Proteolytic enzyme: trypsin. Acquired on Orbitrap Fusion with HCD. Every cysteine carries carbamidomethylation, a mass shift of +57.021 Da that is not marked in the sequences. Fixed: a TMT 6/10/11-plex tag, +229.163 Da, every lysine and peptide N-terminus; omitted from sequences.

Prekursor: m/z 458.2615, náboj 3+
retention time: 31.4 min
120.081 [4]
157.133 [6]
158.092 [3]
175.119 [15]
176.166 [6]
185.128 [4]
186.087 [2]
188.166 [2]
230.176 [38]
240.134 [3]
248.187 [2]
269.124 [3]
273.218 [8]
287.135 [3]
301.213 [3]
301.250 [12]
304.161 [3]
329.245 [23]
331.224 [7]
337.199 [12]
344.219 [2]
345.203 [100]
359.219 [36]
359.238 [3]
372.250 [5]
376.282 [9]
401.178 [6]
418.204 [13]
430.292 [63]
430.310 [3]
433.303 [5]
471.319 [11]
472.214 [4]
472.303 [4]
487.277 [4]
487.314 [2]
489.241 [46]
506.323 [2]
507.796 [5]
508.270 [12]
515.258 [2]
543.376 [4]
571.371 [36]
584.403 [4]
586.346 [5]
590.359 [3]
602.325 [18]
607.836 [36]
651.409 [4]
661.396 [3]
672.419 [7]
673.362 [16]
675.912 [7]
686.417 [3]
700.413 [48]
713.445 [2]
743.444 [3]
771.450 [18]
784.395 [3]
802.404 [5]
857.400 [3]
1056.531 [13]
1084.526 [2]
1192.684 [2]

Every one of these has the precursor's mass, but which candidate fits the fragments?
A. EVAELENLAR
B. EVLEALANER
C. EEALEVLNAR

The answer is B. Matched ions (b and y): 5 for A, 9 for B and 2 for C.

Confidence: 99%
Peak labels: 175.119 -> y1+, 304.161 -> y2+, 418.204 -> y3+, 489.241 -> y4+, 602.325 -> y5+, 673.362 -> y6+, 802.404 -> y7+, 700.413 -> b4+, 771.450 -> b5+, 158.092 -> y1-NH3+, 287.135 -> y2-NH3+, 401.178 -> y3-NH3+, 472.214 -> y4-NH3+, 784.395 -> y7-H2O+, 743.444 -> a5+, 157.133 -> internal AL-CO, 185.128 -> internal AL, 186.087 -> internal AN